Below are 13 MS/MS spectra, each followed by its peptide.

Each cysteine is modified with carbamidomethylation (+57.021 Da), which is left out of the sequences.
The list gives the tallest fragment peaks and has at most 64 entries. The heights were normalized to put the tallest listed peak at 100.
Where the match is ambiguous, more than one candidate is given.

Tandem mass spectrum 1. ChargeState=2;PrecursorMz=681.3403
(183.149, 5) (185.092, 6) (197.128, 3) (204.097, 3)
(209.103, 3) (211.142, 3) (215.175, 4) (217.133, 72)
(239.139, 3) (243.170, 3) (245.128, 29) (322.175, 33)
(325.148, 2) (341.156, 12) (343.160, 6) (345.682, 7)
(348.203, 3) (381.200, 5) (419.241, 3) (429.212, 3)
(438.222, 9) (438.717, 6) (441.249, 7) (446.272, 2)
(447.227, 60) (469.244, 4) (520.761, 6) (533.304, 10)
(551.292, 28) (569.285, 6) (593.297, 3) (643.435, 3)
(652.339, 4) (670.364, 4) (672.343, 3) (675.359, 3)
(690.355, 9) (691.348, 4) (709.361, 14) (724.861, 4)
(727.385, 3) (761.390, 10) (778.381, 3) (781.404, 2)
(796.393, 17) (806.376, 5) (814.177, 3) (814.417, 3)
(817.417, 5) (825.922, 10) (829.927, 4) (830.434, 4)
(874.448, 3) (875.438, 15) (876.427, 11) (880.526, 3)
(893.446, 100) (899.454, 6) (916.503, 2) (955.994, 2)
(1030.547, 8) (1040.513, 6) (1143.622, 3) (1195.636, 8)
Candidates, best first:
* (pyro)-QIPFPSGTPLHAN	90%
Ions assigned:
| m/z | ion |
|---|---|
| 183.149 | int. IP-CO |
| 185.092 | int. PS |
| 197.128 | a2 |
| 204.097 | y2 |
| 209.103 | int. HA |
| 211.142 | int. IP |
| 217.133 | int. PF-CO |
| 245.128 | int. PF |
| 322.175 | b3 |
| 341.156 | y3 |
| 343.160 | int. PSGT |
| 348.203 | int. PLH |
| 419.241 | int. PLHA |
| 429.212 | int. PFPS |
| 438.222 | y9-H2O(2+) |
| 438.717 | y9-NH3(2+) |
| 441.249 | a4 |
| 447.227 | y9(2+) |
| 469.244 | b4 |
| 520.761 | y10(2+) |
| 551.292 | y5 |
| 569.285 | y11(2+) |
| 652.339 | y6 |
| 672.343 | prec-H2O(2+) |
| 691.348 | y7-H2O |
| 709.361 | y7 |
| 778.381 | y8-H2O |
| 796.393 | y8 |
| 875.438 | y9-H2O |
| 876.427 | y9-NH3 |
| 893.446 | y9 |
| 1040.513 | y10 |

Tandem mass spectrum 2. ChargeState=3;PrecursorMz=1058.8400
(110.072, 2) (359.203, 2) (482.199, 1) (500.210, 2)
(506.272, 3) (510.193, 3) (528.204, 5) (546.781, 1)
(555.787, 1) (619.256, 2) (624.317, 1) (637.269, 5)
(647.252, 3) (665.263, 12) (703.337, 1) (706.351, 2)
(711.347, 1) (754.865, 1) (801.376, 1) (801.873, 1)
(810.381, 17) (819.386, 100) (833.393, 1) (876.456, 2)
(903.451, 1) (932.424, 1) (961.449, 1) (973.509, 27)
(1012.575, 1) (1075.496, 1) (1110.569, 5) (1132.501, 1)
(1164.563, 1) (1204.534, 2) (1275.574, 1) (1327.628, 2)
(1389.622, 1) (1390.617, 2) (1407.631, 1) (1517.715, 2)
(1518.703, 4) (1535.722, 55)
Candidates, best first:
* (carb)-ESRGSESGIFTNTKESSSHHPGIAEFPSR	90%
Ions assigned:
| m/z | ion |
|---|---|
| 110.072 | imm. H |
| 359.203 | y3 |
| 506.272 | y4 |
| 546.781 | y10-H2O(2+) |
| 555.787 | y10(2+) |
| 624.317 | y11(2+) |
| 706.351 | y6 |
| 711.347 | y13(2+) |
| 754.865 | y14(2+) |
| 810.381 | y15-H2O(2+) |
| 819.386 | y15(2+) |
| 876.456 | y8 |
| 973.509 | y9 |
| 1110.569 | y10 |

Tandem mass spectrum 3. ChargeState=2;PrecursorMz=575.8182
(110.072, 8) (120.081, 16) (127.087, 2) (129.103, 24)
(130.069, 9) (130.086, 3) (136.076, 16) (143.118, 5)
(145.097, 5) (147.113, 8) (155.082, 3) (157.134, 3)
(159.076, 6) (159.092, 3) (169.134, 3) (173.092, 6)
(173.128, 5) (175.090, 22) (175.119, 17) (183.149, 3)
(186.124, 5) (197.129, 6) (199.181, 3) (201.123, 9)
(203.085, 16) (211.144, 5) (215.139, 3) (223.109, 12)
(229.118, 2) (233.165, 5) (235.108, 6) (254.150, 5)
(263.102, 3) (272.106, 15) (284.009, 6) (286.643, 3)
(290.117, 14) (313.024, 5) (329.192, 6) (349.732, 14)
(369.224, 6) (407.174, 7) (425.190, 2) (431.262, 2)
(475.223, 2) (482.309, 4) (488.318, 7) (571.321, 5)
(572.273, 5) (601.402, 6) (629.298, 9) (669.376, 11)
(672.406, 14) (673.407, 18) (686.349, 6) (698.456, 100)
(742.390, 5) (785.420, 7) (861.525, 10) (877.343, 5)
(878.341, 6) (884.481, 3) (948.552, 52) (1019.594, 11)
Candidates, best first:
* MASYPLTLVR	99%
Ions assigned:
| m/z | ion |
|---|---|
| 136.076 | imm. Y |
| 159.076 | int. AS |
| 175.090 | a2 |
| 175.119 | y1 |
| 183.149 | int. PL-CO |
| 197.129 | int. LT-H2O |
| 203.085 | b2 |
| 211.144 | int. PL |
| 215.139 | int. LT |
| 272.106 | b3-H2O |
| 290.117 | b3 |
| 349.732 | y6(2+) |
| 431.262 | y7(2+) |
| 488.318 | y4 |
| 601.402 | y5 |
| 698.456 | y6 |
| 861.525 | y7 |
| 948.552 | y8 |
| 1019.594 | y9 |

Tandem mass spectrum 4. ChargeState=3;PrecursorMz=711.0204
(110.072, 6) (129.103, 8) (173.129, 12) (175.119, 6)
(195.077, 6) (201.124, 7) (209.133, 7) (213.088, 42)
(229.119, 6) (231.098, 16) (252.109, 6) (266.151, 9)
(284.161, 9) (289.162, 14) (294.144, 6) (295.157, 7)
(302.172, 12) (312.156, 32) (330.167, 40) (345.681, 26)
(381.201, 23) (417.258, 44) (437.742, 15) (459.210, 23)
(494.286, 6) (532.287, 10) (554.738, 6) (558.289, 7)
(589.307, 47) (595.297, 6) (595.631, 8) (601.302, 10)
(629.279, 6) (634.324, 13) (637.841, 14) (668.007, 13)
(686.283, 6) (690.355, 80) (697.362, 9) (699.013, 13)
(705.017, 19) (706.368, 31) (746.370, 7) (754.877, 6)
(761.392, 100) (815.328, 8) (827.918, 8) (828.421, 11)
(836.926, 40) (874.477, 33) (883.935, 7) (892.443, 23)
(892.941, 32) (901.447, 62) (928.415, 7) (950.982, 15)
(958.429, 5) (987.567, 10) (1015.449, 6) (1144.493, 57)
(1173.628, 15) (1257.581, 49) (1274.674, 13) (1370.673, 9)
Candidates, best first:
* (ac)-STVEFNHTGELLATGDKGGR	99%
Ions assigned:
| m/z | ion |
|---|---|
| 110.072 | imm. H |
| 173.129 | int. TV-CO |
| 175.119 | y1 |
| 201.124 | int. TV |
| 209.133 | y4(2+) |
| 213.088 | b2-H2O |
| 229.119 | int. VE |
| 231.098 | b2 |
| 252.109 | int. NH |
| 289.162 | y3 |
| 295.157 | y6(2+) |
| 302.172 | a3 |
| 312.156 | b3-H2O |
| 330.167 | b3 |
| 345.681 | y7(2+) |
| 381.201 | y8(2+) |
| 417.258 | y4 |
| 437.742 | y9(2+) |
| 459.210 | b4 |
| 494.286 | y10(2+) |
| 532.287 | y5 |
| 589.307 | y6 |
| 601.302 | y17(3+) |
| 634.324 | y18(3+) |
| 637.841 | y13(2+) |
| 668.007 | y19(3+) |
| 690.355 | y7 |
| 697.362 | y14-H2O(2+) |
| 705.017 | prec-H2O(3+) |
| 706.368 | y14(2+) |
| 754.877 | y15-NH3(2+) |
| 761.392 | y8 |
| 827.918 | y16-H2O(2+) |
| 828.421 | y16-H2O(2+) iso1 |
| 836.926 | y16(2+) |
| 874.477 | y9 |
| 892.443 | y17-H2O(2+) |
| 892.941 | y17-NH3(2+) |
| 901.447 | y17(2+) |
| 950.982 | y18(2+) |
| 958.429 | b8 |
| 987.567 | y10 |
| 1015.449 | b9 |
| 1144.493 | b10 |
| 1173.628 | y12 |
| 1257.581 | b11 |
| 1274.674 | y13 |
| 1370.673 | b12 |

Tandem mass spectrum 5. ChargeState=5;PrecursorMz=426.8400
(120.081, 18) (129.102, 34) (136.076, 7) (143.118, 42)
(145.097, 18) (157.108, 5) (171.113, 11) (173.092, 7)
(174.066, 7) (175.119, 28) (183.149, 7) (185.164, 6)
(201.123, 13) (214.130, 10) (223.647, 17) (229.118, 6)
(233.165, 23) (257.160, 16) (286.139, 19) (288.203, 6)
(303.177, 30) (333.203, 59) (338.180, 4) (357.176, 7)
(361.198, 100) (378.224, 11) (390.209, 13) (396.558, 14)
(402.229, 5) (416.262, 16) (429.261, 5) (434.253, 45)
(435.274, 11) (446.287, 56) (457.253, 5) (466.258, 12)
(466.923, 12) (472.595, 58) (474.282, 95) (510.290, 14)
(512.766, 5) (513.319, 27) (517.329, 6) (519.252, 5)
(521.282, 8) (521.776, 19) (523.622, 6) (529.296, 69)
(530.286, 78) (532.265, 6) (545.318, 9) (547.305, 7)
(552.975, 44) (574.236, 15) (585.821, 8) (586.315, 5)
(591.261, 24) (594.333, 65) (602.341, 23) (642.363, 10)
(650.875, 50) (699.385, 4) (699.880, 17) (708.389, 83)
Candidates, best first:
* RGFIAGIDLKQQKREQSR	90%
Ions assigned:
| m/z | ion |
|---|---|
| 120.081 | imm. F |
| 143.118 | int. GI-CO |
| 157.108 | y1-H2O |
| 171.113 | int. GI |
| 175.119 | y1 |
| 201.123 | int. ID-CO |
| 214.130 | b2 |
| 229.118 | int. ID |
| 257.160 | int. KQ |
| 286.139 | int. GID |
| 333.203 | a3 |
| 338.180 | y5(2+) |
| 357.176 | int. AGID |
| 361.198 | b3 |
| 390.209 | y3 |
| 396.558 | y9(3+) |
| 402.229 | y6(2+) |
| 434.253 | y10(3+) |
| 446.287 | a4 |
| 457.253 | b4-NH3 |
| 466.258 | y7(2+) |
| 472.595 | y11(3+) |
| 474.282 | b4 |
| 510.290 | y12(3+) |
| 519.252 | y4 |
| 521.282 | y8-H2O(2+) |
| 521.776 | y8-NH3(2+) |
| 529.296 | y13(3+) |
| 530.286 | y8(2+) |
| 545.318 | b5 |
| 552.975 | y14(3+) |
| 585.821 | y9-NH3(2+) |
| 594.333 | y9(2+) |
| 602.341 | b6 |
| 642.363 | y10-NH3(2+) |
| 650.875 | y10(2+) |
| 699.385 | y11-H2O(2+) |
| 699.880 | y11-NH3(2+) |
| 708.389 | y11(2+) |

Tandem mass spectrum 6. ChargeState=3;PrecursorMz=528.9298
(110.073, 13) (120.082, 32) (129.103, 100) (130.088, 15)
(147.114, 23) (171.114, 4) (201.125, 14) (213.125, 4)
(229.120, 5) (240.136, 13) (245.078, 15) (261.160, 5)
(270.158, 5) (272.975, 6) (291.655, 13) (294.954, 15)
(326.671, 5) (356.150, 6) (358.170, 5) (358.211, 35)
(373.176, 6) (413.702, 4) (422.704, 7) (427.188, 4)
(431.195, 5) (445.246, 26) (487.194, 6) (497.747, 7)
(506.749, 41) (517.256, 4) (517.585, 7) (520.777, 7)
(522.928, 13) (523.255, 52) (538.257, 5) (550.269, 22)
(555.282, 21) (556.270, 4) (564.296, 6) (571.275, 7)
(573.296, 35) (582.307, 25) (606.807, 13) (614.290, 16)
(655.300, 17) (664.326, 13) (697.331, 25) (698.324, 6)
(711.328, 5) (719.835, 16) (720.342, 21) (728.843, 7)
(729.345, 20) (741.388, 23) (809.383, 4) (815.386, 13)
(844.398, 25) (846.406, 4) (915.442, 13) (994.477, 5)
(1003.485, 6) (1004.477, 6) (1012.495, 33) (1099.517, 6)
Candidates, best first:
* KEDLSPAFDHSPNK	99%
Ions assigned:
| m/z | ion |
|---|---|
| 110.073 | imm. H |
| 120.082 | imm. F |
| 129.103 | y1-H2O |
| 130.088 | y1-NH3 |
| 147.114 | y1 |
| 201.125 | int. LS |
| 229.120 | int. DL |
| 240.136 | b2-H2O |
| 245.078 | int. ED |
| 261.160 | y2 |
| 291.655 | y5(2+) |
| 326.671 | b6-H2O(2+) |
| 356.150 | b3-NH3 |
| 358.211 | y3 |
| 373.176 | b3 |
| 413.702 | y7-H2O(2+) |
| 422.704 | y7(2+) |
| 431.195 | int. PAFD |
| 445.246 | y4 |
| 487.194 | int. FDHS |
| 497.747 | y9-H2O(2+) |
| 506.749 | y9(2+) |
| 522.928 | prec-H2O(3+) |
| 523.255 | prec-NH3(3+) |
| 550.269 | y10(2+) |
| 555.282 | b5-H2O |
| 556.270 | b5-NH3 |
| 564.296 | y5-H2O |
| 573.296 | b5 |
| 582.307 | y5 |
| 606.807 | y11(2+) |
| 614.290 | b11(2+) |
| 664.326 | y12(2+) |
| 697.331 | y6 |
| 711.328 | b13-NH3(2+) |
| 719.835 | b13(2+) |
| 720.342 | y13-NH3(2+) |
| 728.843 | y13(2+) |
| 741.388 | b7 |
| 844.398 | y7 |
| 915.442 | y8 |
| 994.477 | y9-H2O |
| 1003.485 | b9 |
| 1012.495 | y9 |
| 1099.517 | y10 |

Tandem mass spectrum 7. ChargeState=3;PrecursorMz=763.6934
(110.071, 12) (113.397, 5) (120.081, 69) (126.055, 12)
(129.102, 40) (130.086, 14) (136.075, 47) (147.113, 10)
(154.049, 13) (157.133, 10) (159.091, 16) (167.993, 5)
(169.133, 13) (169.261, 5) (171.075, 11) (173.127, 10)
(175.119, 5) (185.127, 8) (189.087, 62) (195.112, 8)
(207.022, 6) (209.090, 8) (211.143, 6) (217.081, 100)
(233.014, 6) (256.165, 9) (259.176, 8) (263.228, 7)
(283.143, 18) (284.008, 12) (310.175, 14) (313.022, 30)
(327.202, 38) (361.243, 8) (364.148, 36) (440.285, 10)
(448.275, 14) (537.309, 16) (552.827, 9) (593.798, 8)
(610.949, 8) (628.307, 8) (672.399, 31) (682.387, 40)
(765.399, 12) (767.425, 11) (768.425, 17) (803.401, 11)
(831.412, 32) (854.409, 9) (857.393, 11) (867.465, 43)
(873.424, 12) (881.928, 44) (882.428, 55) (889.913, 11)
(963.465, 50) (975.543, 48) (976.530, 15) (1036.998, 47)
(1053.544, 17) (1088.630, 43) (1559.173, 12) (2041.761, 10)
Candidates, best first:
* SEFYTGWLDHWGQPHSTIK	99%
Ions assigned:
| m/z | ion |
|---|---|
| 110.071 | imm. H |
| 120.081 | imm. F |
| 129.102 | y1-H2O |
| 130.086 | y1-NH3 |
| 136.075 | imm. Y |
| 147.113 | y1 |
| 159.091 | imm. W |
| 189.087 | a2 |
| 217.081 | b2 |
| 361.243 | y3 |
| 364.148 | b3 |
| 448.275 | y4 |
| 682.387 | y6 |
| 831.412 | y14(2+) |
| 867.465 | y8 |
| 873.424 | y15-NH3(2+) |
| 881.928 | y15(2+) |
| 882.428 | y15(2+) iso1 |
| 963.465 | y16(2+) |
| 1036.998 | y17(2+) |
| 1053.544 | y9 |

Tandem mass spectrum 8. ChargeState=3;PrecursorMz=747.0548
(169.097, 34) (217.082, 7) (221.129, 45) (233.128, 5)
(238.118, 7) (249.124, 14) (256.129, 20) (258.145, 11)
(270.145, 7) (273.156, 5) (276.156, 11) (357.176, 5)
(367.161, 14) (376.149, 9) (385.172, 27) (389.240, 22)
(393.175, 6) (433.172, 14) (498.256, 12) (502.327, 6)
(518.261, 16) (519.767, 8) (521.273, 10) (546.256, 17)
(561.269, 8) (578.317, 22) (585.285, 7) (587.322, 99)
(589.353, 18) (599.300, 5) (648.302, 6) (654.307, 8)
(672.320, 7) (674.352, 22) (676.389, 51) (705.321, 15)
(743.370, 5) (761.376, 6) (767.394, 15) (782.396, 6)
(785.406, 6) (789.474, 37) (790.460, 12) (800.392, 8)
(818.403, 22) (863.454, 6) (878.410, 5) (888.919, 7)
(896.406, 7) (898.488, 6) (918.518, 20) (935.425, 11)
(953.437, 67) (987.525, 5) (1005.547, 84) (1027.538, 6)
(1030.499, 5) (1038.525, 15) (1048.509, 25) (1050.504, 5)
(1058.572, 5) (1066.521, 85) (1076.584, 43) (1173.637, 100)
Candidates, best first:
* TFGSKPYDGIPASEISSILEK	99%
Ions assigned:
| m/z | ion |
|---|---|
| 169.097 | int. PA |
| 217.082 | int. SE |
| 221.129 | a2 |
| 238.118 | int. PAS-H2O |
| 249.124 | b2 |
| 256.129 | int. PAS |
| 258.145 | y2-H2O |
| 273.156 | int. GSK |
| 276.156 | y2 |
| 376.149 | int. PYD |
| 385.172 | int. PASE |
| 389.240 | y3 |
| 393.175 | b4 |
| 433.172 | int. PYDG |
| 498.256 | int. PASEI |
| 502.327 | y4 |
| 521.273 | b5 |
| 546.256 | int. PYDGI |
| 578.317 | y11-H2O(2+) |
| 585.285 | int. PASEIS |
| 587.322 | y11(2+) |
| 589.353 | y5 |
| 676.389 | y6 |
| 782.396 | b15(2+) |
| 789.474 | y7 |
| 878.410 | b8-H2O |
| 918.518 | y8 |
| 935.425 | b9-H2O |
| 953.437 | b9 |
| 1005.547 | y9 |
| 1038.525 | a10 |
| 1048.509 | b10-H2O |
| 1058.572 | y10-H2O |
| 1066.521 | b10 |
| 1076.584 | y10 |
| 1173.637 | y11 |

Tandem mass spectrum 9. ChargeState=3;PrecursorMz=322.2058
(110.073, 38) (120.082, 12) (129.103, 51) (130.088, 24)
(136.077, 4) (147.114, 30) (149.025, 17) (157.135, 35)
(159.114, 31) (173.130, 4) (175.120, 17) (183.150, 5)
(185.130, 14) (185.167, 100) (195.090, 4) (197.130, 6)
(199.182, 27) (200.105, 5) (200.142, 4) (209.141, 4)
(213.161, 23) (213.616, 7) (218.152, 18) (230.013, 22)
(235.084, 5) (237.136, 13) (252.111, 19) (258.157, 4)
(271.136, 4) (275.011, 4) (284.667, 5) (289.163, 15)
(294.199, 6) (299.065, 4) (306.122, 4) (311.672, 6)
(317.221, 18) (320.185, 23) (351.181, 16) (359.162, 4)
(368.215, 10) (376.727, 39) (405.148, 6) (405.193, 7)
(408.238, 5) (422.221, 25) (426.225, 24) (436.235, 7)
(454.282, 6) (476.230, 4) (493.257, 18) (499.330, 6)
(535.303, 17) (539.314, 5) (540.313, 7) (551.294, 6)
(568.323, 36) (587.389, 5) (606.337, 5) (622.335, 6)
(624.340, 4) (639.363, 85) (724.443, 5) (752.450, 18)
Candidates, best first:
* VILANHVAK	99%
Ions assigned:
| m/z | ion |
|---|---|
| 110.073 | imm. H |
| 129.103 | y1-H2O |
| 130.088 | y1-NH3 |
| 147.114 | y1 |
| 157.135 | int. LA-CO |
| 159.114 | y3(2+) |
| 185.130 | int. LA |
| 185.167 | a2 |
| 200.142 | y2-H2O |
| 209.141 | int. HV-CO |
| 213.161 | b2 |
| 218.152 | y2 |
| 237.136 | int. HV |
| 252.111 | int. NH |
| 284.667 | y5(2+) |
| 311.672 | y6-NH3(2+) |
| 317.221 | y3 |
| 320.185 | y6(2+) |
| 351.181 | int. NHV |
| 368.215 | y7-NH3(2+) |
| 376.727 | y7(2+) |
| 422.221 | int. ANHV |
| 436.235 | int. LANH |
| 454.282 | y4 |
| 551.294 | y5-NH3 |
| 568.323 | y5 |
| 622.335 | y6-NH3 |
| 639.363 | y6 |
| 752.450 | y7 |

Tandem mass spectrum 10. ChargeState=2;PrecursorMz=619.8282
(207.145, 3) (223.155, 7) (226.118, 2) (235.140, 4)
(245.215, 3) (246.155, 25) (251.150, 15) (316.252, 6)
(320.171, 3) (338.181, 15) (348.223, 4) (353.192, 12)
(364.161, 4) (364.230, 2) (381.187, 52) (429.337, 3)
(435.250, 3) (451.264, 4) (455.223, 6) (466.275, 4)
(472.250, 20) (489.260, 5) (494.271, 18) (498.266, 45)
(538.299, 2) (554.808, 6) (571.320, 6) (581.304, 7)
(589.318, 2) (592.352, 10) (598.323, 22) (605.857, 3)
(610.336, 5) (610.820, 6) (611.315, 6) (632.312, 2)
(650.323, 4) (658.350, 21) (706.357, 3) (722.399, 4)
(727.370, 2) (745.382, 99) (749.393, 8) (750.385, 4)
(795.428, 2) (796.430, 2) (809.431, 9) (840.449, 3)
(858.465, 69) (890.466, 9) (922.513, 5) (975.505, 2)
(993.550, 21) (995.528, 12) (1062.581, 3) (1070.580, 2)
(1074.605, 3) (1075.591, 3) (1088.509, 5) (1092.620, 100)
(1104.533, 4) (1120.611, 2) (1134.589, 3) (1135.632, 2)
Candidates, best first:
* (carb)-SLHLSSVPEAR	99%
Ions assigned:
| m/z | ion |
|---|---|
| 223.155 | int. LH-CO |
| 226.118 | b2-H2O |
| 246.155 | y2 |
| 251.150 | int. LH |
| 320.171 | int. HLS-H2O |
| 338.181 | int. HLS |
| 353.192 | a3 |
| 364.230 | int. LHL |
| 381.187 | b3 |
| 451.264 | int. LHLS |
| 455.223 | y4-NH3 |
| 466.275 | a4 |
| 472.250 | y4 |
| 489.260 | y9-H2O(2+) |
| 494.271 | b4 |
| 498.266 | y9(2+) |
| 554.808 | y10(2+) |
| 571.320 | y5 |
| 581.304 | b5 |
| 610.820 | prec-H2O(2+) |
| 611.315 | prec-NH3(2+) |
| 650.323 | b6-H2O |
| 658.350 | y6 |
| 727.370 | y7-H2O |
| 745.382 | y7 |
| 749.393 | b7-H2O |
| 840.449 | y8-H2O |
| 858.465 | y8 |
| 995.528 | y9 |

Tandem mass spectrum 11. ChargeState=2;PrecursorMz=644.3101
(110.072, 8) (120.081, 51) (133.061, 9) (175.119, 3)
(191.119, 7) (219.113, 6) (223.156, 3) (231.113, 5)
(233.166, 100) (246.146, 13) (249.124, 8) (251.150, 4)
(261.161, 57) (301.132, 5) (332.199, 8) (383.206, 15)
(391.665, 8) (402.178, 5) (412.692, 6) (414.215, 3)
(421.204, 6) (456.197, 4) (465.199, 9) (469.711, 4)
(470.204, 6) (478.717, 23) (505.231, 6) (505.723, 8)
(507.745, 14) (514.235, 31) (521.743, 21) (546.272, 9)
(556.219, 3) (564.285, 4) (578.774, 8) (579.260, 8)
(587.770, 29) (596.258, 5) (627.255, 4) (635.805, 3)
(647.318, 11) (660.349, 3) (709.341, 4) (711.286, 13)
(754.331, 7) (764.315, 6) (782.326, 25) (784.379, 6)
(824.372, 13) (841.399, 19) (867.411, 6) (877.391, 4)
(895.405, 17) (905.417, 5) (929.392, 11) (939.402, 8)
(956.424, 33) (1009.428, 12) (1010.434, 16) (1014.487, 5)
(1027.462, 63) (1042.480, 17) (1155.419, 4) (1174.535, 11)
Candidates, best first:
* IFAN(deam)GHTYHIN	99%
Ions assigned:
| m/z | ion |
|---|---|
| 110.072 | imm. H |
| 120.081 | imm. F |
| 133.061 | y1 |
| 191.119 | int. FA-CO |
| 219.113 | int. FA |
| 223.156 | int. HI-CO |
| 233.166 | a2 |
| 246.146 | y2 |
| 251.150 | int. HI |
| 261.161 | b2 |
| 301.132 | int. YH |
| 332.199 | b3 |
| 383.206 | y3 |
| 402.178 | int. HTY |
| 412.692 | y7-NH3(2+) |
| 414.215 | int. YHI |
| 421.204 | y7(2+) |
| 469.711 | y8-H2O(2+) |
| 470.204 | y8-NH3(2+) |
| 478.717 | y8(2+) |
| 505.231 | y9-H2O(2+) |
| 505.723 | y9-NH3(2+) |
| 514.235 | y9(2+) |
| 521.743 | b9(2+) |
| 546.272 | y4 |
| 579.260 | y10-NH3(2+) |
| 587.770 | y10(2+) |
| 635.805 | prec-NH3(2+) |
| 647.318 | y5 |
| 784.379 | y6 |
| 824.372 | y7-NH3 |
| 841.399 | y7 |
| 905.417 | b8 |
| 939.402 | y8-NH3 |
| 956.424 | y8 |
| 1010.434 | y9-NH3 |
| 1014.487 | a9 |
| 1027.462 | y9 |
| 1042.480 | b9 |
| 1174.535 | y10 |

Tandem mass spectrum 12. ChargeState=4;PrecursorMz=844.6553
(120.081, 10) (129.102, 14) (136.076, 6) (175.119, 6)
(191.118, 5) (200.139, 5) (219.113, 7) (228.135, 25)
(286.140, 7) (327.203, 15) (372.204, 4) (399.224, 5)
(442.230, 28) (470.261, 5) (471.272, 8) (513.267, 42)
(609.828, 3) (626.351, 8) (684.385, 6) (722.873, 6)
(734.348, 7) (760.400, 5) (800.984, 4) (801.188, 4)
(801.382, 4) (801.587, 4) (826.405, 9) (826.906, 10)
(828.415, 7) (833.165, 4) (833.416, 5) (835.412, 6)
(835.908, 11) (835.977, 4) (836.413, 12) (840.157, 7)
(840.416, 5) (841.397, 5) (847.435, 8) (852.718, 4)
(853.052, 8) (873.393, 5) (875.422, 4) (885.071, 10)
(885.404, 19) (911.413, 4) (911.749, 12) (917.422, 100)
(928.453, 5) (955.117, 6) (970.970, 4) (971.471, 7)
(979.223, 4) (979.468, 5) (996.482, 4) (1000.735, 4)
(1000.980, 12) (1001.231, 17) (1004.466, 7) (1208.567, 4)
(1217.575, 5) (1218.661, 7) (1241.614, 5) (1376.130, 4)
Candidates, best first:
* (carb)-AIVDALPPPCESACTVPTDVDKWFHHQKN	90%
Ions assigned:
| m/z | ion |
|---|---|
| 120.081 | imm. F |
| 200.139 | a2 |
| 228.135 | b2 |
| 286.140 | int. VDA |
| 327.203 | b3 |
| 399.224 | int. IVDA |
| 442.230 | b4 |
| 513.267 | b5 |
| 626.351 | b6 |
| 826.405 | y13(2+) |
| 826.906 | y13(2+) iso1 |
| 840.157 | prec-H2O(4+) |
| 852.718 | y21(3+) |
| 853.052 | y21(3+) iso1 |
| 885.071 | y22(3+) |
| 885.404 | y22(3+) iso1 |
| 917.422 | y23(3+) |
| 955.117 | y24(3+) |
| 996.482 | y7 |

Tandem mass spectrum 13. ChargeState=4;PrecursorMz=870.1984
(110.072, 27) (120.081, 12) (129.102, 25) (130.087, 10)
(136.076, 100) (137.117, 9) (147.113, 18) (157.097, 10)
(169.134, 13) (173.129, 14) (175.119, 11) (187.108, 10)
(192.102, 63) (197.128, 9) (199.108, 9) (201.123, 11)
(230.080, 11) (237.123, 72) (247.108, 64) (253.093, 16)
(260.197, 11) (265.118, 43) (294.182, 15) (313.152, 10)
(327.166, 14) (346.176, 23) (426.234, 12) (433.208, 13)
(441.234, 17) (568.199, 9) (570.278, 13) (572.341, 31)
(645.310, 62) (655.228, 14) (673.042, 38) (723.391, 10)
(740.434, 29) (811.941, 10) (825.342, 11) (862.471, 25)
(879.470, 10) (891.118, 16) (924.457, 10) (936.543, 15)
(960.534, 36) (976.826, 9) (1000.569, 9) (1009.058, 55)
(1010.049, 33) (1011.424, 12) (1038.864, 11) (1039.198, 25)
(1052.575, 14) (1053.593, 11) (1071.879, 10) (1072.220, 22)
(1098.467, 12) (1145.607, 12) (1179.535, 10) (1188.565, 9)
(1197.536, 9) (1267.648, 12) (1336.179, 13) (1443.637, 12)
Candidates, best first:
* YTVSVSAVHDEGESPPVTAQETTRPVPAPTNLK	99%
Ions assigned:
| m/z | ion |
|---|---|
| 110.072 | imm. H |
| 129.102 | y1-H2O |
| 130.087 | y1-NH3 |
| 136.076 | imm. Y |
| 147.113 | y1 |
| 169.134 | int. PV-CO |
| 173.129 | int. TV-CO |
| 187.108 | int. VS |
| 197.128 | int. PV |
| 199.108 | int. PT |
| 201.123 | int. TV |
| 237.123 | a2 |
| 247.108 | b2-H2O |
| 253.093 | int. HD |
| 260.197 | y2 |
| 265.118 | b2 |
| 294.182 | int. PPV |
| 313.152 | int. PTN |
| 346.176 | b3-H2O |
| 426.234 | int. PTNL |
| 433.208 | b4-H2O |
| 572.341 | y5 |
| 673.042 | y19(3+) |
| 740.434 | y7 |
| 811.941 | y15(2+) |
| 862.471 | y16(2+) |
| 891.118 | y25(3+) |
| 960.534 | y18(2+) |
| 976.826 | y28(3+) |
| 1009.058 | y19(2+) |
| 1038.864 | y30(3+) |
| 1039.198 | y30(3+) iso1 |
| 1052.575 | y20(2+) |
| 1071.879 | y31(3+) |
| 1072.220 | y31(3+) iso1 |
| 1145.607 | y22(2+) |
| 1188.565 | b11 |
| 1267.648 | y24(2+) |
| 1336.179 | y25(2+) |
| 1443.637 | b14-H2O |

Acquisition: Sample source (organism): Homo sapiens. How were the ions fragmented? By HCD.